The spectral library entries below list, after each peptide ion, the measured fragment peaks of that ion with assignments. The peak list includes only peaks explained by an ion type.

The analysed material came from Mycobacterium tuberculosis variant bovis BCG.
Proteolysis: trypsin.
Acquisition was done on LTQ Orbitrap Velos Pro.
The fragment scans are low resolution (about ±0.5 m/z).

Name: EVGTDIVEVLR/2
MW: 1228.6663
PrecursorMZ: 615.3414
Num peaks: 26
201.0 49 a2
211.1 41 b2-H2O
229.1 90 b2
271.1 44 y2-NH3
288.1 223 y2
369.2 126 b4-H2O
387.3 424 y3
484.1 396 b5-H2O
501.4 40 y9²⁺
502.3 44 b5
516.3 681 y4
597.3 999 b6-H2O or y5-H2O
606.1 147 parent-H2O²⁺
696.4 362 b7-H2O
697.4 40 b7-H2O M+1
714.4 51 b7
728.5 312 y6
825.4 153 b8-H2O
843.5 453 y7
844.6 58 y7 M+1
924.5 165 b9-H2O
942.4 52 b9
944.5 50 y8
1001.5 389 y9
1002.6 80 y9 M+1
1037.5 77 b10-H2O
Chance of being right: 99%